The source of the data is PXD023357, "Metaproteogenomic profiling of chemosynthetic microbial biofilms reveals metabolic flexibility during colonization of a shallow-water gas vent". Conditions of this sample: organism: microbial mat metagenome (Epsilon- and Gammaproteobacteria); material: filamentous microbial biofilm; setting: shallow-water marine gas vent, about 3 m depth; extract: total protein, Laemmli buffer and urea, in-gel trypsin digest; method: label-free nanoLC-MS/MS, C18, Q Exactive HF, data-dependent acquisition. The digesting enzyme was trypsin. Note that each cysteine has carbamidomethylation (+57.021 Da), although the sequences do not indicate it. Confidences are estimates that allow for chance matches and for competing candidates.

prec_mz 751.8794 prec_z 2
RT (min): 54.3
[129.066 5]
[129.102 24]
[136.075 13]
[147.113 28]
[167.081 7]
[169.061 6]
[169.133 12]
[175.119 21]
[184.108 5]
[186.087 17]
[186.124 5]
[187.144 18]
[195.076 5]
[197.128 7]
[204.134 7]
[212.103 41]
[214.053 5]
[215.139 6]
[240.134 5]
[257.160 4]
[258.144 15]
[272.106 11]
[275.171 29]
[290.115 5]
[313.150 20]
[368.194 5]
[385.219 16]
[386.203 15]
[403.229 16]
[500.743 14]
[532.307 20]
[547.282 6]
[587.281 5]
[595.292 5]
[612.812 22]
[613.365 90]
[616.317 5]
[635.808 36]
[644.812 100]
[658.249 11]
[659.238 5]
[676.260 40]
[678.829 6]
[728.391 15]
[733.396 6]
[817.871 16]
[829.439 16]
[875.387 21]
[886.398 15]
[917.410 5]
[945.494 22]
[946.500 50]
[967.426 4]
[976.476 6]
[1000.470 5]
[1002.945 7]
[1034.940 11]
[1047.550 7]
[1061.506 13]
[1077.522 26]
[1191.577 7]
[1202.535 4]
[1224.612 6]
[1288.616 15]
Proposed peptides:
  LTPNTM[+15.9949]TDPLQQK (almost certain)
Elemental formula: C63H107N17O23S | Calculated monoisotopic mass: 1501.7446 Da | Precursor mass error: -0.3 ppm | Bonds covered: 9 of 12 | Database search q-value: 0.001 | Precursor neutral mass: 1501.744 Da
Interpreted peaks: y1-H2O at 129.10, y1 at 147.11, internal-PN-CO at 184.11, a2 at 187.14, b2-H2O at 197.13, internal-PN at 212.10, b2 at 215.14, y2-H2O at 257.16, y2-NH3 at 258.14, y2 at 275.17, internal-TPN at 313.15, y3-H2O at 385.22, y3-NH3 at 386.20, y3 at 403.23, y10-H2O++ at 587.28, y11-CH4SO++ at 612.81, y5 at 613.37, y11-H2O++ at 635.81, y11++ at 644.81, internal-PNTM[+15.9949]TD at 676.26, y6 at 728.39, y7 at 829.44, y8 at 976.48, y9 at 1077.52, y11-CH4SO at 1224.61, y11 at 1288.62